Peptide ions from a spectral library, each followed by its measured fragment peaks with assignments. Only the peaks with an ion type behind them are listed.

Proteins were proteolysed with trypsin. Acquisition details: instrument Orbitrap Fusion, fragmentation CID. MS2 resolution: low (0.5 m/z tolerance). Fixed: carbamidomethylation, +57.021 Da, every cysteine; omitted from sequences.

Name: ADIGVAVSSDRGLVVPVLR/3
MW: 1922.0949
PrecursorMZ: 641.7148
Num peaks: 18
339.16 8 b4-H2O
456.35 29 b5
484.39 40 y4
485.33 12 y4 isotope
527.28 24 b6
583.30 45 y5
584.48 9 y5 isotope
606.13 27 y11 2+
621.28 20 b13 2+
626.28 27 b7
670.92 27 b14 2+
682.53 34 y6
699.24 41 y13 2+
713.25 16 b8
720.57 22 b15 2+
734.63 100 y14 2+
784.05 17 y15 2+
812.65 39 y16 2+
Certainty: very high